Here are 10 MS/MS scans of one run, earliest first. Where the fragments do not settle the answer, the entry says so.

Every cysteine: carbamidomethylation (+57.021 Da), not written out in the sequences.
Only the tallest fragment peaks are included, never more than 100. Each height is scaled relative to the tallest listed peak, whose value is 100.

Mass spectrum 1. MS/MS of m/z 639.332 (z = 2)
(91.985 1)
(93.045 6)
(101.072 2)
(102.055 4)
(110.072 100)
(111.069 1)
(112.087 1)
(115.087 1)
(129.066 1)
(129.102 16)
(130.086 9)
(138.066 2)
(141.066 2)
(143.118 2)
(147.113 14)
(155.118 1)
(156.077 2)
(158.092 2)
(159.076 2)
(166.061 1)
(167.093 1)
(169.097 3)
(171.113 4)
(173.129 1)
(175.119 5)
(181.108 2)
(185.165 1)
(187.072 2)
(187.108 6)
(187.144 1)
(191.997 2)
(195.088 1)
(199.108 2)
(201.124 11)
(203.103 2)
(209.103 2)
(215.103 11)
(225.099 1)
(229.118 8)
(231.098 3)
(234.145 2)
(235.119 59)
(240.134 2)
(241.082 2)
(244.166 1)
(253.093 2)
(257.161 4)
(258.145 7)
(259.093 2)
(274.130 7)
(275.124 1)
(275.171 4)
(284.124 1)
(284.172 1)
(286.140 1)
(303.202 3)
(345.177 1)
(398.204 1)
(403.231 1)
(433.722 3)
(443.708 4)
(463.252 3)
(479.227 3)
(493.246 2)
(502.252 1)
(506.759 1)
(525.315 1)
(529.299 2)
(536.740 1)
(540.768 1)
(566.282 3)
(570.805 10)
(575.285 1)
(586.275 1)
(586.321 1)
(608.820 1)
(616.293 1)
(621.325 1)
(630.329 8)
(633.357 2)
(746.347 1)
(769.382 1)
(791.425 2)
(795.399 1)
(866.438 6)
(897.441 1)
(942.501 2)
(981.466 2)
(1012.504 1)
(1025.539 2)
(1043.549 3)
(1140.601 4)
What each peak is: {"147.113": "y1", "275.171": "y2", "616.293": "y5", "942.501": "y8", "1043.549": "y9", "1140.601": "y10", "570.805": "y10 2+", "235.119": "b2", "502.252": "b9 2+", "566.282": "b10 2+", "129.102": "y1-H2O", "130.086": "y1-NH3", "257.161": "y2-H2O", "258.145": "y2-NH3", "1025.539": "y9-H2O", "493.246": "b9-H2O 2+", "630.329": "p-H2O 2+", "141.066": "internal TG-H2O", "143.118": "internal GL-CO", "159.076": "internal TG", "171.113": "internal GL", "199.108": "internal PT", "525.315": "internal PTGLR", "101.072": "immonium Q", "102.055": "immonium E", "110.072": "immonium H", "112.087": "immonium R-NH3"}
Likeliest peptide: HPTGLRPEDQK
Confidence: 90%
Monoisotopic mass: 1276.6524 Da
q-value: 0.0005
Order not shown by the fragments: G4-R6, P7-D9

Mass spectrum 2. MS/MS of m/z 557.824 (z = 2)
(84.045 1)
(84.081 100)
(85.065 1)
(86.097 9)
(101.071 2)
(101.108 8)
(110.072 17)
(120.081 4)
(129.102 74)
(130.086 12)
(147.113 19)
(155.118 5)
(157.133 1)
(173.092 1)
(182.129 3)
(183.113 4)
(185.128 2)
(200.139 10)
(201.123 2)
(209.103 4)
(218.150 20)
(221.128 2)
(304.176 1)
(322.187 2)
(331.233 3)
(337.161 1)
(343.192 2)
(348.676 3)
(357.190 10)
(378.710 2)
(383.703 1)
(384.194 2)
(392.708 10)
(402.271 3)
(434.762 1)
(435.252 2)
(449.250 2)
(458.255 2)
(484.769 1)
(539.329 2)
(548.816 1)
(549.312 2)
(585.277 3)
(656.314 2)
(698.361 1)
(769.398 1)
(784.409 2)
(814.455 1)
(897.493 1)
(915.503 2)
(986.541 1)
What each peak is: {"147.113": "y1", "218.150": "y2", "331.233": "y3", "402.271": "y4", "539.329": "y5", "814.455": "y7", "915.503": "y8", "458.255": "y8 2+", "986.541": "y9", "200.139": "b2", "357.190": "b6 2+", "784.409": "b7", "392.708": "b7 2+", "897.493": "b8", "449.250": "b8 2+", "484.769": "b9 2+", "129.102": "y1-H2O", "130.086": "y1-NH3", "201.123": "y2-NH3", "182.129": "b2-H2O", "183.113": "b2-NH3", "348.676": "b6-NH3 2+", "383.703": "b7-H2O 2+", "384.194": "b7-NH3 2+", "101.108": "a1", "548.816": "p-H2O 2+", "549.312": "p-NH3 2+", "157.133": "internal AI-CO", "173.092": "internal AT", "185.128": "internal AI", "209.103": "internal HA", "322.187": "internal HAI", "337.161": "internal QHA", "84.045": "immonium Q-NH3", "84.081": "immonium K-NH3", "86.097": "immonium L/I", "101.071": "immonium Q", "110.072": "immonium H", "120.081": "immonium F"}
Likeliest peptide: KATFQHAIAK
Confidence: 99%
Monoisotopic mass: 1113.6295 Da
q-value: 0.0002
Order not shown by the fragments: F4-Q5

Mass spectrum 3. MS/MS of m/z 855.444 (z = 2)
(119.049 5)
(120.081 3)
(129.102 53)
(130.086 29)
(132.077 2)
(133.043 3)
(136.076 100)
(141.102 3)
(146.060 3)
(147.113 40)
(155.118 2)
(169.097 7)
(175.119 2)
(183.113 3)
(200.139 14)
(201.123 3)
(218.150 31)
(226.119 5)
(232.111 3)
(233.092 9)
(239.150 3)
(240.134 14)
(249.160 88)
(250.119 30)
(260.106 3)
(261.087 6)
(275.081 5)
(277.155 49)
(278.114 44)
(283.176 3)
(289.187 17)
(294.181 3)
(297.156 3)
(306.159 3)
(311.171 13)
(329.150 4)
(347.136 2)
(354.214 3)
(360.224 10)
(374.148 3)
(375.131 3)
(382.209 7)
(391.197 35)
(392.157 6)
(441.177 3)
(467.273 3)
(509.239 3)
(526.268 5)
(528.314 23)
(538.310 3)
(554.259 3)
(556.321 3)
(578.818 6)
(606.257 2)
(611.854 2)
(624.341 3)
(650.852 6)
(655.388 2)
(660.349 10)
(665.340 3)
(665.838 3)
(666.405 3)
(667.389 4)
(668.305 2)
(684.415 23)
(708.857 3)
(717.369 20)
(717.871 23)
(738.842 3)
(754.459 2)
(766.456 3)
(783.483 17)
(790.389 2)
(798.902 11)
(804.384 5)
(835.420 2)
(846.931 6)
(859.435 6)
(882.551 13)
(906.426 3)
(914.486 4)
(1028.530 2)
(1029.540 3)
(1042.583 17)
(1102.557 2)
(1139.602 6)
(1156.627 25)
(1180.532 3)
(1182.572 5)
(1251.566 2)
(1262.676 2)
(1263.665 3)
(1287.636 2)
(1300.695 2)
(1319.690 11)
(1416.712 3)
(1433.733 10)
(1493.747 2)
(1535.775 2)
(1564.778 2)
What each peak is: {"147.113": "y1", "218.150": "y2", "289.187": "y3", "360.224": "y4", "528.314": "y6", "684.415": "y7", "783.483": "y8", "882.551": "y9", "1042.583": "y10", "1156.627": "y11", "578.818": "y11 2+", "1319.690": "y12", "660.349": "y12 2+", "1433.733": "y13", "717.369": "y13 2+", "798.902": "y14 2+", "277.155": "b2", "391.197": "b3", "554.259": "b4", "668.305": "b5", "1182.572": "b9", "129.102": "y1-H2O", "130.086": "y1-NH3", "200.139": "y2-H2O", "201.123": "y2-NH3", "667.389": "y7-NH3", "766.456": "y8-NH3", "1139.602": "y11-NH3", "1416.712": "y13-NH3", "708.857": "y13-NH3 2+", "790.389": "y14-NH3 2+", "249.160": "a2", "526.268": "a4", "846.931": "p-NH3 2+", "141.102": "internal PA-CO", "169.097": "internal PA", "232.111": "internal CV-CO", "240.134": "internal PAA", "250.119": "internal YN-CO", "260.106": "internal CV", "275.081": "internal NC", "278.114": "internal YN", "311.171": "internal PAAA", "374.148": "internal NCV", "382.209": "internal PAAAA", "392.157": "internal NYN", "441.177": "internal YNY", "133.043": "immonium C(cam)", "136.076": "immonium Y", "717.871": "y13 2+ isotope"}
Likeliest peptide: LYNYNCVVRPAAAAK
Confidence: 99%
Monoisotopic mass: 1708.8719 Da
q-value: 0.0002
Order not shown by the fragments: P10-A11

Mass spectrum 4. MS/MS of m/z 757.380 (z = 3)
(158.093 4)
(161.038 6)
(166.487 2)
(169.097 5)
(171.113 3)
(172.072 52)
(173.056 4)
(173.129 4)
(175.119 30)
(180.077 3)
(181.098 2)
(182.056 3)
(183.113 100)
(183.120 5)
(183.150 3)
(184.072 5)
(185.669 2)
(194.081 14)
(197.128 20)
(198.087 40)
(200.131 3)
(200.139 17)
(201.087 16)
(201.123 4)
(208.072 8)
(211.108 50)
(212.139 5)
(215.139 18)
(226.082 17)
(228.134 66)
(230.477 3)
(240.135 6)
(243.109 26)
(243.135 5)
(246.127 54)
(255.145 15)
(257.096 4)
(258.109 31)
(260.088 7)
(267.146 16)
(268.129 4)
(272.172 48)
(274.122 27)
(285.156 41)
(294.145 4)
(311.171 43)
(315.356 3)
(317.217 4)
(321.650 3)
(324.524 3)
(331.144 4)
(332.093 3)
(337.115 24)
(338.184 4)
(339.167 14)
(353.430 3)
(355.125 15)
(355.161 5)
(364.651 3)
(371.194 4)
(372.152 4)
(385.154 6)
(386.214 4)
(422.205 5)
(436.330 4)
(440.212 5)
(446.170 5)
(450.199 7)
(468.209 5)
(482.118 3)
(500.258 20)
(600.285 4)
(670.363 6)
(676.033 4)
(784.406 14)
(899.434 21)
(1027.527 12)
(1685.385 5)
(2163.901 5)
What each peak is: {"175.119": "y1", "272.172": "y2", "386.214": "y3", "500.258": "y4", "670.363": "y6", "784.406": "y7", "899.434": "y8", "1027.527": "y9", "228.134": "b2", "285.156": "b3", "158.093": "y1-NH3", "255.145": "y2-NH3", "211.108": "b2-NH3", "267.146": "b3-H2O", "268.129": "b3-NH3", "338.184": "b4-H2O", "339.167": "b4-NH3", "468.209": "b5-NH3", "200.139": "a2", "243.109": "internal NGA", "258.109": "internal GAE", "260.088": "internal GDS", "331.144": "internal CIG", "371.194": "internal GAEI", "372.152": "internal NGAE", "446.170": "internal CIGD"}
Likeliest peptide: LNGAEICIGDSLKDNGINNPR
Confidence: 99%
Monoisotopic mass: 2269.1121 Da
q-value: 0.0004
Order not shown by the fragments: L1-N2, A4-L12, G16-I17

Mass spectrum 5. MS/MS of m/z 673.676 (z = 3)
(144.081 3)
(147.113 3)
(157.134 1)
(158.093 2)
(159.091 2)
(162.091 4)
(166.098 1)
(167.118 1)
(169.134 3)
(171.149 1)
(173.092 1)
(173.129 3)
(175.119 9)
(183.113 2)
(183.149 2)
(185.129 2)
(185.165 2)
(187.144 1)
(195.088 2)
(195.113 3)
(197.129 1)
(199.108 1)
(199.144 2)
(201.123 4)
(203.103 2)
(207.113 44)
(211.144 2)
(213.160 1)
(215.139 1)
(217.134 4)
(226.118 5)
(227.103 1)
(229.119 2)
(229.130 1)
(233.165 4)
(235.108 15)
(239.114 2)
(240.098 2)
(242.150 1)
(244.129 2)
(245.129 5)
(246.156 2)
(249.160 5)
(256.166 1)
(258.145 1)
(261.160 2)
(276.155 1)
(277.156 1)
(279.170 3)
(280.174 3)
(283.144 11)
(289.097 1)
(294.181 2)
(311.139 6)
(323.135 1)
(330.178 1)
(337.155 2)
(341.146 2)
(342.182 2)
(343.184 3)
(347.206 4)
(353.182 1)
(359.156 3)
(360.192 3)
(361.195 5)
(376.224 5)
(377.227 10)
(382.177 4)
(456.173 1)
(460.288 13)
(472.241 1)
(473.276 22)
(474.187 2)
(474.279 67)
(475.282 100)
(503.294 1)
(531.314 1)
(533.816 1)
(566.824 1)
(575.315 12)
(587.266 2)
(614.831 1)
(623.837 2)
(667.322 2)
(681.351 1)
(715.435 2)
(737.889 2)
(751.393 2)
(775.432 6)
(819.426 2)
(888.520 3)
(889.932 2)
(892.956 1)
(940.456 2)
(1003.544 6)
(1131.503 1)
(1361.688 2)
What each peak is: {"175.119": "y1", "246.156": "y2", "347.206": "y3", "460.288": "y4", "575.315": "y5", "775.432": "y7", "888.520": "y8", "1003.544": "y9", "623.837": "y11 2+", "1361.688": "y12", "681.351": "y12 2+", "737.889": "y13 2+", "819.426": "y14 2+", "892.956": "y15 2+", "235.108": "b2", "382.177": "b3", "1131.503": "b9", "158.093": "y1-NH3", "229.130": "y2-NH3", "330.178": "y3-NH3", "614.831": "y11-H2O 2+", "207.113": "a2", "359.156": "internal DDK", "472.241": "internal IDDK", "474.187": "internal DDKD"}
Likeliest peptide: SFFYIDDKDLTVDITAR
Confidence: 99%
Monoisotopic mass: 2017.9997 Da
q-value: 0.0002
Order not shown by the fragments: S1-F2, D7-K8, T11-V12

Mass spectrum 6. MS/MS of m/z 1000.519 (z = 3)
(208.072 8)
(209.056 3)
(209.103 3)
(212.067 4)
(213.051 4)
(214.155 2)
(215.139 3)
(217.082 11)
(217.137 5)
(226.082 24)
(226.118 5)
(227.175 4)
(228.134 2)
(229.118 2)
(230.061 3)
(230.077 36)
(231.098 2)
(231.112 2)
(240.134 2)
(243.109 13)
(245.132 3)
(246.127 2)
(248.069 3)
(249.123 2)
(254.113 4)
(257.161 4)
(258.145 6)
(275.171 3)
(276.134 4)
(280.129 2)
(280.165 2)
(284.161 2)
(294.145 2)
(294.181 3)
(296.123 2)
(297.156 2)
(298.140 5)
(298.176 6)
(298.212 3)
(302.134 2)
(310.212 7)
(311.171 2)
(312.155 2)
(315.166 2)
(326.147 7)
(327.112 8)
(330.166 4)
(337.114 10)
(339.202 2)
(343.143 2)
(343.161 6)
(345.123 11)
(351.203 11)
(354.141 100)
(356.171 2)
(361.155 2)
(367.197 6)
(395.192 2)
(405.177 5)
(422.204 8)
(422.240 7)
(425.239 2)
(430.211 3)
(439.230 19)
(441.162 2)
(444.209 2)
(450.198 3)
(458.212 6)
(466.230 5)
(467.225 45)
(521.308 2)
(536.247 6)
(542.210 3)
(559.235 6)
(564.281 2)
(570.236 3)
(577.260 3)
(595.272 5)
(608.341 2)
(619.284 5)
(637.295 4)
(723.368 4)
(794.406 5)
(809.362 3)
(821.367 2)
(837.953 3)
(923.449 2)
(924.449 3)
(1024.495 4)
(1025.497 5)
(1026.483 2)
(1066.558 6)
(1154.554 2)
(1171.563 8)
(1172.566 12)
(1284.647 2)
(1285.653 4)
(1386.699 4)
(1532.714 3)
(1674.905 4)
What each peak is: {"275.171": "y2", "422.240": "y3", "521.308": "y4", "608.341": "y5", "1674.905": "y15", "837.953": "y15 2+", "1066.558": "y19 2+", "230.077": "b2", "343.161": "b3", "559.235": "b5", "257.161": "y2-H2O", "258.145": "y2-NH3", "212.067": "b2-H2O", "213.051": "b2-NH3", "441.162": "b4-NH3", "542.210": "b5-NH3", "315.166": "a3"}
Likeliest peptide: DNLDTPVIPSCIPVCGRPTVSLSVFQK
Confidence: 90%
Monoisotopic mass: 2998.5256 Da
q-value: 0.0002
Order not shown by the fragments: D1-N2, D4-T5, P6-I8, P9-I12, P13-L22, Q26-K27

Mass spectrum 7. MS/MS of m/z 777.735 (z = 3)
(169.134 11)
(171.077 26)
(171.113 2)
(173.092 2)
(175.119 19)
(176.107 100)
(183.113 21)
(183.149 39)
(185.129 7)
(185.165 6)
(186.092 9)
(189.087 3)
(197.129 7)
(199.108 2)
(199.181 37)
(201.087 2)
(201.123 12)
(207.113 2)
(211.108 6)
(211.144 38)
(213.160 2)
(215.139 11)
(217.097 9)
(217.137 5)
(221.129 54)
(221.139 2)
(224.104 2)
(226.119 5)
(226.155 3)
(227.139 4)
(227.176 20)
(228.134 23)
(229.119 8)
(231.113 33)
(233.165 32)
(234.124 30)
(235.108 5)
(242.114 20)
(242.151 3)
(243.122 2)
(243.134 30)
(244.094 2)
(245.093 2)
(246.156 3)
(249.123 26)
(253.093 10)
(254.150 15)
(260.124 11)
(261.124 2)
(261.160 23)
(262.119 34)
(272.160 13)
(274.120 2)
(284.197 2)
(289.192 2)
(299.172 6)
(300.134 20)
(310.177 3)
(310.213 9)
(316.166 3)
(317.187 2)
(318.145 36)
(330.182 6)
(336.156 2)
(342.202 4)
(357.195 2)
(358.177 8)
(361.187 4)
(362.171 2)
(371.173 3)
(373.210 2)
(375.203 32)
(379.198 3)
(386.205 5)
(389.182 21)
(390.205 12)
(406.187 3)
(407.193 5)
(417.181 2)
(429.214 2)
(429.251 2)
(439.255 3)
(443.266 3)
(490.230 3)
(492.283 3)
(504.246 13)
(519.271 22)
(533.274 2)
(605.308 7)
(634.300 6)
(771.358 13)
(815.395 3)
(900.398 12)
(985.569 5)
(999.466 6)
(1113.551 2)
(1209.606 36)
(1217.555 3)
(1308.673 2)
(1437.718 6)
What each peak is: {"175.119": "y1", "246.156": "y2", "406.187": "y3", "519.271": "y4", "634.300": "y5", "771.358": "y6", "900.398": "y7", "999.466": "y8", "1209.606": "y10", "605.308": "y10 2+", "1308.673": "y11", "1437.718": "y12", "249.123": "b2", "336.156": "b3", "407.193": "b4", "231.113": "b2-H2O", "318.145": "b3-H2O", "389.182": "b4-H2O", "221.129": "a2", "379.198": "a4", "242.114": "internal TSA-H2O", "254.150": "internal SAL-H2O", "260.124": "internal TSA", "272.160": "internal SAL", "299.172": "internal ALN", "310.213": "internal VPL", "342.202": "internal IEV", "373.210": "internal TSAL", "375.203": "internal LNF", "386.205": "internal SALN", "390.205": "internal FIE", "439.255": "internal IEVP", "504.246": "internal NFIE"}
Likeliest peptide: FTSALNFIEVPLVEHDLCAR
Confidence: 99%
Monoisotopic mass: 2330.1729 Da
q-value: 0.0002
Order not shown by the fragments: F1-T2, L5-I8, P11-L12

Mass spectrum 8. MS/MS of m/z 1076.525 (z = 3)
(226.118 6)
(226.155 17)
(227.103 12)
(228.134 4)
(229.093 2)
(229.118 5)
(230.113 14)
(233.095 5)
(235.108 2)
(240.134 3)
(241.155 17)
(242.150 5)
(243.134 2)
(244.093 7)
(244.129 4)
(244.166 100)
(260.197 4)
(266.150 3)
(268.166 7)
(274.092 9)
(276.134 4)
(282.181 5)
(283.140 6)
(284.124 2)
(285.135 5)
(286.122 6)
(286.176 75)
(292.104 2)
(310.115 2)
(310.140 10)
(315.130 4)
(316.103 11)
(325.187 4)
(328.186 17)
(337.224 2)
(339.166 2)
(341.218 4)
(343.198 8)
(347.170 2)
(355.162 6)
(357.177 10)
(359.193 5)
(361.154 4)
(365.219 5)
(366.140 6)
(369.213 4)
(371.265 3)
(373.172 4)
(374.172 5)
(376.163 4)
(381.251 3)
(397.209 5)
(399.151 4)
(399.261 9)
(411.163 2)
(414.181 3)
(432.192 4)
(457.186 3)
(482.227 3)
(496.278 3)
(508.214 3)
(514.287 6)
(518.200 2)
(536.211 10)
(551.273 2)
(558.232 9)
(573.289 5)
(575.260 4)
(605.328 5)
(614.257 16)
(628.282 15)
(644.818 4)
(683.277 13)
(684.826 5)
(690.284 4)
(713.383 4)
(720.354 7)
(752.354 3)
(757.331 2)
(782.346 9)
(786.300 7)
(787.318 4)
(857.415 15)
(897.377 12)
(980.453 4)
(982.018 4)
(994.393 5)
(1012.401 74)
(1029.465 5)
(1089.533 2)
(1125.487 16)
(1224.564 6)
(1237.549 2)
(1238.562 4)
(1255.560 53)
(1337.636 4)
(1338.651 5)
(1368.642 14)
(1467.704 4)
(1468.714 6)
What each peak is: {"244.166": "y2", "359.193": "y3", "573.289": "y5", "720.354": "y6", "857.415": "y7", "1029.465": "y9", "1255.560": "y11", "628.282": "y11 2+", "1368.642": "y12", "684.826": "y12 2+", "1467.704": "y13", "286.176": "b3", "399.261": "b4", "514.287": "b5", "713.383": "b7", "226.155": "y2-H2O", "1237.549": "y11-H2O", "268.166": "b3-H2O", "381.251": "b4-H2O", "496.278": "b5-H2O", "371.265": "a4", "284.124": "internal PEG", "310.115": "internal GDH", "315.130": "internal DQA", "325.187": "internal TQL-H2O", "328.186": "internal VLD", "341.218": "internal QLV", "343.198": "internal TQL", "347.170": "internal FQA", "357.177": "internal LDQ", "361.154": "internal MTQ", "376.163": "internal NNF", "397.209": "internal IPEG", "399.151": "internal PEGD", "432.192": "internal QAMT", "457.186": "internal GDHF", "536.211": "internal PEGDH", "683.277": "internal PEGDHF", "1468.714": "y13 isotope"}
Likeliest peptide: SVVLDQANNFQAMTQLVIPEGDHFVDDPK
Confidence: 90%
Monoisotopic mass: 3226.5605 Da
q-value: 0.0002
Order not shown by the fragments: S1-V3, Q6-A7, N8-L16, P19-E20, G21-D22, V25-D26, P28-K29

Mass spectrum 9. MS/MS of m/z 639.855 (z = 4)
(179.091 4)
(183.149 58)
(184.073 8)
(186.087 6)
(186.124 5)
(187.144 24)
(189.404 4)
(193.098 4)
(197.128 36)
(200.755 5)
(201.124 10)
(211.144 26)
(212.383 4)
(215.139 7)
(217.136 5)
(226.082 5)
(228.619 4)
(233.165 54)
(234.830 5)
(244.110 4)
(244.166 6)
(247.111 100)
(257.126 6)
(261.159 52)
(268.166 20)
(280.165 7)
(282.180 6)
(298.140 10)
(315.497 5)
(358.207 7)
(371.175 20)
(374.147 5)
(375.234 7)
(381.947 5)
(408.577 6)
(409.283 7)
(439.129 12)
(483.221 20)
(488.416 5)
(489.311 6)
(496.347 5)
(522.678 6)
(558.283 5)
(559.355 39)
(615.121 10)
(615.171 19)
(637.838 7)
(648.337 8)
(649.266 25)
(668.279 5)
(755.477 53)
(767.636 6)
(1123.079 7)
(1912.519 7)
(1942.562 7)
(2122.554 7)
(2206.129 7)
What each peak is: {"375.234": "y3", "559.355": "y5", "755.477": "y7", "261.159": "b2", "358.207": "y3-NH3", "233.165": "a2", "257.126": "internal GQA", "268.166": "internal PVA", "282.180": "internal LPA", "298.140": "internal PAE", "371.175": "internal PLC", "439.129": "internal CYD", "483.221": "internal PAEGQ", "649.266": "internal PLCYD"}
Likeliest peptide: FLLPAEGQALPLCYDIPVALSLR
Confidence: 60%

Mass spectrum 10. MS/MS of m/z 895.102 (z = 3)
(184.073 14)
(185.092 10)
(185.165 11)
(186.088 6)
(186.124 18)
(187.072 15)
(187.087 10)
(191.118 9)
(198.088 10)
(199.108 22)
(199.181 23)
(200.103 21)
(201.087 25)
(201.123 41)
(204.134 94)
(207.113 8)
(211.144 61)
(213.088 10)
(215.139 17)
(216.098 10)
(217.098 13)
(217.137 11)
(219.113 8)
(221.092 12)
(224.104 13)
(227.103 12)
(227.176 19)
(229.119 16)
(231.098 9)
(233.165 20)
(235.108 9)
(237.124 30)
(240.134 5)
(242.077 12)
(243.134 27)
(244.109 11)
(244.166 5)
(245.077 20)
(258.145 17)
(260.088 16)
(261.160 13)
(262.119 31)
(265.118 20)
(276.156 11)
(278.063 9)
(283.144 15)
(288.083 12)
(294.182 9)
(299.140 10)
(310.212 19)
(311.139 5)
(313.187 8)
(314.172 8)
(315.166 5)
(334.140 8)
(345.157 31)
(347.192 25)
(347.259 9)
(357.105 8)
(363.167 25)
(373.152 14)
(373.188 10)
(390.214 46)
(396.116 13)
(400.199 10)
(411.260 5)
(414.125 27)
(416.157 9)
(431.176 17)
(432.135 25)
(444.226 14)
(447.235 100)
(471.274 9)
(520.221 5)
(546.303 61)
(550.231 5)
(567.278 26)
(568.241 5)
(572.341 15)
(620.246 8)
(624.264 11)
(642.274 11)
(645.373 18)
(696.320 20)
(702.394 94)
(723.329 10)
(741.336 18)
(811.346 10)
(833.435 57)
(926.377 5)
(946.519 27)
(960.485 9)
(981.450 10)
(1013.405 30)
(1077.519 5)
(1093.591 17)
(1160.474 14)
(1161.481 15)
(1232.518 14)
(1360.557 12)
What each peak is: {"204.134": "y2", "390.214": "y3", "447.235": "y4", "546.303": "y5", "645.373": "y6", "702.394": "y7", "833.435": "y8", "946.519": "y9", "1093.591": "y10", "288.083": "b3", "432.135": "b5", "642.274": "b7", "741.336": "b8", "186.124": "y2-H2O", "373.188": "y3-NH3", "414.125": "b5-H2O", "624.264": "b7-H2O", "723.329": "b8-H2O", "260.088": "a3", "310.212": "internal PLV", "313.187": "internal GVVG", "400.199": "internal VGWG", "411.260": "internal PLVT"}
Likeliest peptide: GDDGSPLVTYYGTTYFLMGVVGWGK
Confidence: 99%
Monoisotopic mass: 2682.2676 Da
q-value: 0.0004
Order not shown by the fragments: G1-D3, G4-S5, P6-L7, T9-Y15, G24-K25

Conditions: Sample details: organism: Vibrio anguillarum. The protein sample was treated with trypsin for digestion. Instrument: Q Exactive; fragmentation: HCD.